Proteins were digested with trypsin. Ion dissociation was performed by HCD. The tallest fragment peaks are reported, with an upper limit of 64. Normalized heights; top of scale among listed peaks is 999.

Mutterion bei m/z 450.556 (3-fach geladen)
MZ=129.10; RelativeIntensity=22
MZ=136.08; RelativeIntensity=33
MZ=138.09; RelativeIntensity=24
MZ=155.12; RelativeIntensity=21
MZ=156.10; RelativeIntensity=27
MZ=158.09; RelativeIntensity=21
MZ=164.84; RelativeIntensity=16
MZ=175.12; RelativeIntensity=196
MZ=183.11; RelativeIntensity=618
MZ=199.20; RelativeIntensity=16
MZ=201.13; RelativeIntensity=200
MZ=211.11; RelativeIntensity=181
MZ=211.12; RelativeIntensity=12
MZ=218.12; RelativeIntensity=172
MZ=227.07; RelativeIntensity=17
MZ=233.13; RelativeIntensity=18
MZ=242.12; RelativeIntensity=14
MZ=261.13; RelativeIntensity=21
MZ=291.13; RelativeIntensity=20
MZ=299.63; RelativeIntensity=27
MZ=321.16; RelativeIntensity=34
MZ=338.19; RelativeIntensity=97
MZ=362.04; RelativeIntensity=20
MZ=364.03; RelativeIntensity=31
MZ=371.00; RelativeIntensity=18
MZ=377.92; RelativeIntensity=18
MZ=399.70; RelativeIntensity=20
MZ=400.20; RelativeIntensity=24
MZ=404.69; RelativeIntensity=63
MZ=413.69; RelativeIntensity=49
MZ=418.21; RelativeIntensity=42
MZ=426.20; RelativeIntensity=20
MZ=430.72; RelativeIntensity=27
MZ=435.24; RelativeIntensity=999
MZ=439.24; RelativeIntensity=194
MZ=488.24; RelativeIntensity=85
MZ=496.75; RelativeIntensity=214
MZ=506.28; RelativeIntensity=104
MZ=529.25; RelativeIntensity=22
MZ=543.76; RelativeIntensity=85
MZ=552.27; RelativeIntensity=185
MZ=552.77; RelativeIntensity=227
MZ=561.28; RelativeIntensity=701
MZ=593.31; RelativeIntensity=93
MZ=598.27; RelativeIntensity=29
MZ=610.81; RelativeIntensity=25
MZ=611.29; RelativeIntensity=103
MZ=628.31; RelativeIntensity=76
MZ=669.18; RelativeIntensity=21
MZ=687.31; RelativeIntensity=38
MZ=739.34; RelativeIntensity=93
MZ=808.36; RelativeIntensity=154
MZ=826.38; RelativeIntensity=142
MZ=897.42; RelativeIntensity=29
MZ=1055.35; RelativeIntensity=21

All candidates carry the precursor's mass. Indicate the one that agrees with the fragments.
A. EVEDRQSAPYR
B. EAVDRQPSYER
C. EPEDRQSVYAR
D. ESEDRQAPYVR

Select A (EVEDRQSAPYR). For the b and y ions, the match counts are 10 for A, 2 for B, 2 for C and 2 for D.

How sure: very strong, 99%
Annotated peaks:
136.08 → immonium Y
158.09 → y1-NH3
175.12 → y1
201.13 → a2
211.11 → b2-H2O
218.12 → y3^2
233.13 → PY-CO internal
261.13 → PY internal
321.16 → y2-NH3
338.19 → y2
400.20 → DRQ internal
413.69 → b7-H2O^2
418.21 → y3-NH3
430.72 → y7-NH3^2
435.24 → y3
439.24 → y7^2
488.24 → y8-NH3^2
496.75 → y8^2
506.28 → y4
552.27 → y9-H2O^2
552.77 → y9-NH3^2
561.28 → y9^2
593.31 → y5
610.81 → y10^2
611.29 → b5-H2O
739.34 → b6-H2O
826.38 → b7-H2O
897.42 → b8-H2O